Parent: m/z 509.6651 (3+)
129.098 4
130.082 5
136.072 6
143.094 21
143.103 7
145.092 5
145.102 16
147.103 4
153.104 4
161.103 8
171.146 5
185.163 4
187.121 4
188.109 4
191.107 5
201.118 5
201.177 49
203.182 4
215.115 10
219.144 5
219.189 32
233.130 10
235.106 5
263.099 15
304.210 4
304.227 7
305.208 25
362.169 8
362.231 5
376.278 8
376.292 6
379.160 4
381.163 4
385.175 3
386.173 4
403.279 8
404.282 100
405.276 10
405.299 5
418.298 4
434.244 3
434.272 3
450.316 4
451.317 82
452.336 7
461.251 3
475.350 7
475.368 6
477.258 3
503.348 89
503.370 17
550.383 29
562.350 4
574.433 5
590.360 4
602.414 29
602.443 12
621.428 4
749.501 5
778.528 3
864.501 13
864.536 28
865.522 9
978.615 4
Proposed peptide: (itraq8)-VVVFDLVK(itraq8)
Confidence in the match: very strong
Modified residues: an iTRAQ 8-plex tag on the N-terminus and an iTRAQ 8-plex tag on K8
Formula: C59[13C]14H123N15[15N]2O17
Calculated mass: 1525.9693 Da
Share of listed intensity explained: 46%
Bonds covered: 6 of 7
Taxon: Arachis hypogaea
Fragment ions: [(451.32, "y1"), (550.38, "y2"), (562.35, "y7 2+"), (404.28, "b1"), (503.35, "b2"), (602.41, "b3"), (864.50, "b5"), (376.29, "a1"), (475.35, "a2"), (574.43, "a3"), (362.17, "internal VFD")]

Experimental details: Biological source: Arachis hypogaea. Cleavage enzyme: trypsin. MS used: TripleTOF 5600.